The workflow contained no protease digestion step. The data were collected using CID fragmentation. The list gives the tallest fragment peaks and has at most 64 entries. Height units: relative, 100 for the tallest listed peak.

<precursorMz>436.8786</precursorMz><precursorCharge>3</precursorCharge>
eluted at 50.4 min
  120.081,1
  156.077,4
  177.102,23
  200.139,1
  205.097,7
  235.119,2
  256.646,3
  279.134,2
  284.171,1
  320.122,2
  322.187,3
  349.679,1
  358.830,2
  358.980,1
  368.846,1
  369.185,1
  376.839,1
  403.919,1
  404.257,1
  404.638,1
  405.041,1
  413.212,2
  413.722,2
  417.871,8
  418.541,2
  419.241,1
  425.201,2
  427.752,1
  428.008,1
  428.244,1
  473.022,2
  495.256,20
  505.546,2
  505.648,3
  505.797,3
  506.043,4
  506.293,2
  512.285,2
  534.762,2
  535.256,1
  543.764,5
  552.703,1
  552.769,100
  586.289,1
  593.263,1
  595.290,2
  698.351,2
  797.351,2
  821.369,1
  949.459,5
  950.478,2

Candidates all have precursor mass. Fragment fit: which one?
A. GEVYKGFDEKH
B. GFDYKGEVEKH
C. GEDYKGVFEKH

B, i.e. GFDYKGEVEKH. Matches (b and y ions) = 3 for A, 13 for B and 4 for C.

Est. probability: 99%
Annotated peaks: 120.081 -> imm(F), 156.077 -> y1, 177.102 -> a2, 205.097 -> b2, 256.646 -> y4^2, 284.171 -> y2, 320.122 -> b3, 349.679 -> y6^2, 413.212 -> y3, 413.722 -> y7^2, 417.871 -> y10^3, 495.256 -> y8^2, 512.285 -> y4, 543.764 -> y9-18^2, 552.769 -> y9^2, 593.263 -> b5-18, 698.351 -> y6, 797.351 -> b7